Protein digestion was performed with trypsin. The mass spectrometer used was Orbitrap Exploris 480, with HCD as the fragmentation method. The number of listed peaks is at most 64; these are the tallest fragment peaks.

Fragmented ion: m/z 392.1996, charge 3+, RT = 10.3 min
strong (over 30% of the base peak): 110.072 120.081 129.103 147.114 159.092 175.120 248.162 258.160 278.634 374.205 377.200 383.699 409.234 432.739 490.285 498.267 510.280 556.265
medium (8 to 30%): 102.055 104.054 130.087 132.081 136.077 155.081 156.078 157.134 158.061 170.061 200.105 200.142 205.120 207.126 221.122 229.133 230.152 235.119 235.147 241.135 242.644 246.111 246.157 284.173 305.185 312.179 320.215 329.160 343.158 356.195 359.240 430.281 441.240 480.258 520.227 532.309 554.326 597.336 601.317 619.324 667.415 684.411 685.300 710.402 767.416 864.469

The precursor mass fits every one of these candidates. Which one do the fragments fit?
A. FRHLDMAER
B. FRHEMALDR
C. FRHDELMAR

FRHDELMAR, option C. Matched ions (b and y): 4 for A, 3 for B and 11 for C.

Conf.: 99%
Ions assigned: 175.120: y1; 246.157: y2; 377.200: y3; 490.285: y4; 619.324: y5; 441.240: b3; 221.122: b3^2+; 556.265: b4; 278.634: b4^2+; 685.300: b5; 343.158: b5^2+; 229.133: y2-NH3; 601.317: y5-H2O; 102.055: imm(E); 104.054: imm(M); 110.072: imm(H); 120.081: imm(F)